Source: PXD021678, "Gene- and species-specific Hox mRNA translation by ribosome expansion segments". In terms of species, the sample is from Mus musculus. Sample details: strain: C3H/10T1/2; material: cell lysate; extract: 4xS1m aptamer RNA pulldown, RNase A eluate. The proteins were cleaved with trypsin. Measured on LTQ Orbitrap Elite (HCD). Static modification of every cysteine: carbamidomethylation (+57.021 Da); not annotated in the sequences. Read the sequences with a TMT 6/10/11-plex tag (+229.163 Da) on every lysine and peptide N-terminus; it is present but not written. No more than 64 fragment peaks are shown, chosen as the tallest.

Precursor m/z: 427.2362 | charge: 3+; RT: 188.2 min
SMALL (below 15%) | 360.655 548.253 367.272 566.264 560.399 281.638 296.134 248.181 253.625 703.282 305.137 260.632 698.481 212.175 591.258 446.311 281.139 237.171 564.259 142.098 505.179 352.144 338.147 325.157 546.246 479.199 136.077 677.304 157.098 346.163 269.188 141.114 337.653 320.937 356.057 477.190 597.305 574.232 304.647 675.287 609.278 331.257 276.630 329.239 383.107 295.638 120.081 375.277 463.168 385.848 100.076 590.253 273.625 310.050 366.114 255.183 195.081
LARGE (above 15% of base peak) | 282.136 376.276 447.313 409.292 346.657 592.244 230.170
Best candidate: DDMEIAK
Posterior probability: 0.90
Calculated mass: 1278.6895 Da | Mass error: -2.2 ppm | Intensity explained: 25% | Stretches of unproven order: D1-M3
Matched peaks: 376.28 [y1]; 447.31 [y2]; 560.40 [y3]; 591.26 [b3]; 230.17 [whole tag]